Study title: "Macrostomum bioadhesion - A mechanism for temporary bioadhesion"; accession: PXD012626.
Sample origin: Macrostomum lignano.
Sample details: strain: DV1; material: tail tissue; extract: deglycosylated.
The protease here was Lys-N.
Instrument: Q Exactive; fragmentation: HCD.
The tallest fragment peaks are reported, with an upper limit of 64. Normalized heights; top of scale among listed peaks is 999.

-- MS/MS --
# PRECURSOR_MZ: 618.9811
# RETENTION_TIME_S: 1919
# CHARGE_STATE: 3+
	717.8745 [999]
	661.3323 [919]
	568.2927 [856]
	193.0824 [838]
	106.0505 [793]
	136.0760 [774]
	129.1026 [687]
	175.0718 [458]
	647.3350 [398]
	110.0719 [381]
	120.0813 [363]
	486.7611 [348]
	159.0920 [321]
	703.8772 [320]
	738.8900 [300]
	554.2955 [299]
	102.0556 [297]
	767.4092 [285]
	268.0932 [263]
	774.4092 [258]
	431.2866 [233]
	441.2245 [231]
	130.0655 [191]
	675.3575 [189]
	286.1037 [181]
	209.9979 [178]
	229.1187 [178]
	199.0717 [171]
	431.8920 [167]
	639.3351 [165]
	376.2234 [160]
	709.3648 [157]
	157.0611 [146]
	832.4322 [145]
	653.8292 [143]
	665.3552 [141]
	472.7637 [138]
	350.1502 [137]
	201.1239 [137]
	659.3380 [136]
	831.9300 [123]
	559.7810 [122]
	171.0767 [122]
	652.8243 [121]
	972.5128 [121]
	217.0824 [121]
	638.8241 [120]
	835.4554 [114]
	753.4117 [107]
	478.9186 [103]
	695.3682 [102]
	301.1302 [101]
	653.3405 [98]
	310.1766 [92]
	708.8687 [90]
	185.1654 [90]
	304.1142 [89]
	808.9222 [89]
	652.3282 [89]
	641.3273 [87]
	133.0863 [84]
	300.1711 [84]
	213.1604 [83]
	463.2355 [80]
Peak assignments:
717.8745,b12++
661.3323,b11++
568.2927,b10++
193.0824,y2
106.0505,y1
136.0760,Imm-Y
175.0718,y2-H2O
110.0719,Imm-H
486.7611,b9++
159.0920,Imm-W
102.0556,Imm-E
767.4092,b13++
229.1187,int. VE
199.0717,int. ES-H2O
709.3648,b12-NH3++
832.4322,b14++ M+1
350.1502,int. YW
201.1239,int. VE-CO
831.9300,b14++
559.7810,b10-NH3++
652.8243,b11-NH3++
972.5128,b9
217.0824,int. ES
835.4554,b8
301.1302,int. HY
708.8687,b12-H2O++
185.1654,int. LV-CO
304.1142,y3-H2O
652.3282,b11-H2O++
300.1711,int. WL
213.1604,int. LV
463.2355,int. YWL
Proposed peptides: {"KAGGDRHLHYWLVESS": "confident, 99%"}
Modifications: none | Explained intensity: 60% | Bonds covered: 8 of 15 | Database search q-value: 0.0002 | Measured neutral mass: 1853.921 Da | Order not shown by the fragments: K1-L8